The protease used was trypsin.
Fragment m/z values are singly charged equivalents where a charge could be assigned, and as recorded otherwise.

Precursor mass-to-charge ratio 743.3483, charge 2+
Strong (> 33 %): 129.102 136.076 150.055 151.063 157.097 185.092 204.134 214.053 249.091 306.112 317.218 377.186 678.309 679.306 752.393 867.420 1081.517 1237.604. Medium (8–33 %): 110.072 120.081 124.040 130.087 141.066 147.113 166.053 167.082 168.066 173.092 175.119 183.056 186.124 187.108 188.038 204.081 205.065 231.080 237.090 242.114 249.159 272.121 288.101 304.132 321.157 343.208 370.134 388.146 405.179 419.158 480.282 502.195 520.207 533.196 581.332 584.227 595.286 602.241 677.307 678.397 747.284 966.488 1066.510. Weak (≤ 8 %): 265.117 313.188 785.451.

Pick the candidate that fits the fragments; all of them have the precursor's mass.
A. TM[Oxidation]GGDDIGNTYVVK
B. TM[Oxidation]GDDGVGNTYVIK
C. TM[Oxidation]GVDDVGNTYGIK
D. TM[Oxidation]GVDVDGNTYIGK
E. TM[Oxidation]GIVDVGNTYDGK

Answer: D

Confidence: very strong, 99%
Peak labels: 129.102 is y1-H2O; 130.087 is y1-NH3; 136.076 is imm Y; 147.113 is y1; 157.097 is internal-GV; 185.092 is b2-CH4SO; 186.124 is y2-H2O; 187.108 is y2-NH3; 204.134 is y2; 205.065 is internal-M[Oxidation]G; 231.080 is b2-H2O; 242.114 is b3-CH4SO; 249.091 is b2; 265.117 is internal-TY; 288.101 is b3-H2O; 304.132 is internal-M[Oxidation]GV; 306.112 is b3; 317.218 is y3; 377.186 is a4; 388.146 is internal-DGNT; 405.179 is b4; 419.158 is internal-M[Oxidation]GVD; 480.282 is y4; 502.195 is b5-H2O; 520.207 is b5; 581.332 is y5; 752.393 is y7; 867.420 is y8; 966.488 is y9; 1081.517 is y10; 1237.604 is y12